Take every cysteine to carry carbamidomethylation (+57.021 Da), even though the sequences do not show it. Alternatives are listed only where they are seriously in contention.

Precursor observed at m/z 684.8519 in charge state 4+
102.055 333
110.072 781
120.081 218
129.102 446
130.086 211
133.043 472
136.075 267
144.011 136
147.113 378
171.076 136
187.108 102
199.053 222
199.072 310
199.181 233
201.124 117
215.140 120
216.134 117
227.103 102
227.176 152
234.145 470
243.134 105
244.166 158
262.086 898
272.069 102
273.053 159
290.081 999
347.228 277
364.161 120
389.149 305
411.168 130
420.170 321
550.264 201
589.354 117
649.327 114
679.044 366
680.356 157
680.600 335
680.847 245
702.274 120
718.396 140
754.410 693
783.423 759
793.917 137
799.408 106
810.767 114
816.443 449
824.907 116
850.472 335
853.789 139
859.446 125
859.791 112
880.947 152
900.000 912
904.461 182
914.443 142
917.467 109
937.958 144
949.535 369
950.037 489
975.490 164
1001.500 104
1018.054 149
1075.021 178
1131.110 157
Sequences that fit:
#1 CEVSPEHVVLLRDNIAGEELELSK: 0.99
Modifications: only the fixed ones; Formula: C117H194N32O41S; Precursor mass error: -0.5 ppm; From protein: Protein cordon-bleu (COBL, O75128); Taxon: Homo sapiens; Observed mass: 2735.378 Da
Peak assignments:
  102.055 Imm-E
  110.072 Imm-H
  129.102 y1-H2O
  130.086 y1-NH3
  133.043 a1
  147.113 y1
  187.108 int VS
  199.181 int LL-CO
  201.124 int LS
  215.140 int EL-CO
  216.134 y2-H2O
  227.103 int PE
  227.176 int LL
  234.145 y2
  243.134 int EL
  262.086 a2
  272.069 b2-H2O
  290.081 b2
  347.228 y3
  364.161 int PEH
  389.149 b3
  411.168 b7-H2O++
  420.170 b7++
  589.354 y5
  679.044 y18+++
  680.356 precursor-H2O++++
  680.600 precursor-NH3++++
  680.847 precursor-NH3++++ isotope
  702.274 b6
  718.396 y6
  754.410 y20+++
  783.423 y21+++
  793.917 y14++
  816.443 y22+++
  824.907 b14++
  850.472 y15++
  900.000 y16++
  904.461 y8
  949.535 y17++
  950.037 y17++ isotope
  975.490 y9
  1018.054 y18++
  1131.110 y20++

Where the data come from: The sample comes from Homo sapiens. Recorded for this sample: method: Q Exactive, LC-MS/MS. Peptides were produced with trypsin as the protease. The technique used to fragment the peptides was HCD.